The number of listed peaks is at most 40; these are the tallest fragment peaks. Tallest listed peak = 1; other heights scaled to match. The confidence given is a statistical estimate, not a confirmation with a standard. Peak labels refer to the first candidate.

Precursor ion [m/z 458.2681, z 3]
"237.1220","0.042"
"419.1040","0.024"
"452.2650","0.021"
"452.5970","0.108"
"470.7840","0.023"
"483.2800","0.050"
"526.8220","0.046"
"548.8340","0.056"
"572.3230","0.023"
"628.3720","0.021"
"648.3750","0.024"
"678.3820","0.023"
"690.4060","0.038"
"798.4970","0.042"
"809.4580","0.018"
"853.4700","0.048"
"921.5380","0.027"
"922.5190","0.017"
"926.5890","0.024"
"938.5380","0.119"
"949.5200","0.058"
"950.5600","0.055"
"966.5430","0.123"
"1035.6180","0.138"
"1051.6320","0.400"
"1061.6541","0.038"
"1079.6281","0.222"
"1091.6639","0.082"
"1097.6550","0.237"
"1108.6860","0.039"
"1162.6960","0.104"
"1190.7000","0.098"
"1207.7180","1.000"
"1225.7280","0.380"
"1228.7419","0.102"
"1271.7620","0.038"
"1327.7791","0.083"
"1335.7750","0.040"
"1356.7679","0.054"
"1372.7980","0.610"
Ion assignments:
- a2, 237.12
- precursor-H2O+++, 452.27
- precursor-NH3+++, 452.60
- b5, 690.41
- b6, 853.47
- a7, 938.54
- b7-NH3, 949.52
- b7, 966.54
- a8, 1051.63
- b8, 1079.63
- y8-NH3, 1091.66
- y8, 1108.69
- b9-NH3, 1190.70
- b9, 1207.72
- y9, 1271.76
- precursor, 1372.80
Call: TYIRRYILKF - secure, 99%
Modifications: none
Calculated mass: 1371.8027 Da
Intensity explained: 65%
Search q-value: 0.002
From protein: Adhesion G-protein coupled receptor G6 (ADGRG6, Q86SQ4)
Residues: 965-974
Organism: Homo sapiens
Residues the ladder does not order: I3-R5

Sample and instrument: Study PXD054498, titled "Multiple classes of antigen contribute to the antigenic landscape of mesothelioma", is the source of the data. The sample is from Homo sapiens. Experimental condition: material: pleural effusion cells; clinical group: epithelioid malignant pleural mesothelioma; extract: HLA class I peptides (W6/32 immunoprecipitation). Digestion protocol: none (no protease). Acquisition instrument: Bruker Daltonics timsTOF series.